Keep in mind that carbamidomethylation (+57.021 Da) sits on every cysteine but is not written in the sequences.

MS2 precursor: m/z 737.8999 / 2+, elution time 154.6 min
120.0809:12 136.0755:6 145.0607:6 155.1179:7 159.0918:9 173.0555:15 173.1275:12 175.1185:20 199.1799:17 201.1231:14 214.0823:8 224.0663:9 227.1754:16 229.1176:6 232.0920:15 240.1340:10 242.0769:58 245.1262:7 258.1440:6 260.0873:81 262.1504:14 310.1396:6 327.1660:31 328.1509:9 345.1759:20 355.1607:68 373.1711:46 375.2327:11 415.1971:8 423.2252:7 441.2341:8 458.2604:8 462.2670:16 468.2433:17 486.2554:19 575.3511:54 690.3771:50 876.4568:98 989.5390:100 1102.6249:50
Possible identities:
1) DGSIILWDLSLSR [99%]
Modified residues: none; Chemical formula: C66H107N17O21; Theoretical neutral mass: 1473.7827 Da; Precursor mass error: +1.7 ppm; Explained intensity: 89%; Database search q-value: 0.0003; Measured neutral mass: 1473.785 Da; Order not fixed by the main ion series: D1-G2
Interpreted peaks: 175.1185 y(1), 262.1504 y(2), 375.2327 y(3), 462.2670 y(4), 575.3511 y(5), 690.3771 y(6), 876.4568 y(7), 989.5390 y(8), 1102.6249 y(9), 173.0555 b(2), 260.0873 b(3), 373.1711 b(4), 486.2554 b(5), 245.1262 y(2)-NH3, 242.0769 b(3)-H2O, 355.1607 b(4)-H2O, 468.2433 b(5)-H2O, 145.0607 a(2), 232.0920 a(3), 345.1759 a(4), 458.2604 a(5), 173.1275 int(SI-CO), 199.1799 int(II-CO), 201.1231 int(SI), 227.1754 int(II), 229.1176 int(DL), 240.1340 int(GSI-H2O), 258.1440 int(GSI), 415.1971 int(LWD), 159.0918 W immonium

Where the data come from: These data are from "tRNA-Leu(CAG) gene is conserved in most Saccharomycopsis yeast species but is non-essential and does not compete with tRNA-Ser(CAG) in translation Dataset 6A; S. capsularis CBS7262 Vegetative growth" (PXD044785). The sample was obtained from Saccharomycopsis capsularis. Peptides were generated by digestion with trypsin. Note that the data were acquired on Q Exactive with HCD fragmentation.